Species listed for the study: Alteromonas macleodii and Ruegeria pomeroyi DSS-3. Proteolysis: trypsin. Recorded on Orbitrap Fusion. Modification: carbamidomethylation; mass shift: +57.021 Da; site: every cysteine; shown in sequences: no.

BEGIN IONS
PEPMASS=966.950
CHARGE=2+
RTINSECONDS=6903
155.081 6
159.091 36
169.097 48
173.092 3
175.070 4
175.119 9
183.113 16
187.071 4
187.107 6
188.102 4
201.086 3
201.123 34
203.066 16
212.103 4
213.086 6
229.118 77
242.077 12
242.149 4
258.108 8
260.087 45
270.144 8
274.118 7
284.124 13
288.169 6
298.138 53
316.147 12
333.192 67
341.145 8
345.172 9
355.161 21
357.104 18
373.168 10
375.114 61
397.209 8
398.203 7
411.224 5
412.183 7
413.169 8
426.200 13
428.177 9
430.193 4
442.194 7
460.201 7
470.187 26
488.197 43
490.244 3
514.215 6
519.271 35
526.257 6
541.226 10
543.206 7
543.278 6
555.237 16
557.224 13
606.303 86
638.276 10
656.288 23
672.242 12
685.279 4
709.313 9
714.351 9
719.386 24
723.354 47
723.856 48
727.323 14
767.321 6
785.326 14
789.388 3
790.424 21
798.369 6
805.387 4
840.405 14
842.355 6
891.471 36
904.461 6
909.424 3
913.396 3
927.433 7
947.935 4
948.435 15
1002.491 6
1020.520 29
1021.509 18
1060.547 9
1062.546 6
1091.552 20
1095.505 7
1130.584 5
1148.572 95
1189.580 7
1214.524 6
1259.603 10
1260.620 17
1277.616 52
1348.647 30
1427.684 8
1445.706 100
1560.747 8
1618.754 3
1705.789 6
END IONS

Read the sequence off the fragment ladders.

Since the precursor at m/z 966.950 has charge 2+, its neutral mass is 1931.885 Da.

y series, read from the C-terminus, beginning at water plus a proton (19.018):
y2 333.192: +314.174 = a gap (could be K + W, in either order)
y3 519.271: +186.079 = W
y4 606.303: +87.032 = S
y5 719.386: +113.083 = L/I
y6 790.424: +71.038 = A
y7 891.471: +101.047 = T
y8 1020.520: +129.049 = E
y9 1091.552: +71.032 = A
y10 1148.572: +57.020 = G
y11 1277.616: +129.044 = E
y12 1348.647: +71.031 = A
y13 1445.706: +97.059 = P
y14 1560.747: +115.041 = D
The last y ion falls 372.15 short of MH+, which corresponds to maybe W + W

Stepping through the b ions from the N-terminus, beginning from a proton (1.007):
b2 229.118: +228.111 = a gap (could be D + L/I, or E + V, or M + P, in either order)
b3 316.147: +87.029 = S
b4 373.168: +57.021 = G
b5 488.197: +115.029 = D
b7 656.288: +168.091 = a gap (could be A + P, in either order)
b8 785.326: +129.038 = E
b9 842.355: +57.029 = G
b10 913.396: +71.041 = A
b? 1214.524: +301.128 = unidentified residues

That gives [228.111]SGDPAEGAETALSW[314.174]; these steps do not settle the rest. Any L could be I.

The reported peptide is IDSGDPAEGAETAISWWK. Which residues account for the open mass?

228.111: ID, 228.111 by calculation
314.174: WK, 314.174 by calculation
Peptide mass: 1931.890 Da (calculated).

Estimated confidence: 99%
Assignments:
333.19  y2
519.27  y3
606.30  y4
719.39  y5
790.42  y6
891.47  y7
1020.52  y8
1091.55  y9
1148.57  y10
1277.62  y11
1348.65  y12
1445.71  y13
723.35  y13(2+)
1560.75  y14
229.12  b2
316.15  b3
373.17  b4
488.20  b5
656.29  b7
785.33  b8
842.36  b9
913.40  b10
1214.52  b13
1259.60  y11-H2O
1427.68  y13-H2O
714.35  y13-H2O(2+)
298.14  b3-H2O
355.16  b4-H2O
470.19  b5-H2O
638.28  b7-H2O
767.32  b8-H2O
201.12  a2
460.20  a5
155.08  int TA-H2O
169.10  int PA
173.09  int TA
175.07  int DS-CO
187.07  int EG
201.09  int AE
203.07  int DS
213.09  int DP
242.08  int DSG-H2O
258.11  int AEG
260.09  int DSG
274.12  int SW
284.12  int DPA
341.15  int GDPA
375.11  int DSGD
413.17  int DPAE
426.20  int PAEGA
555.24  int PAEGAE
159.09  immonium W
723.86  y13(2+) M+1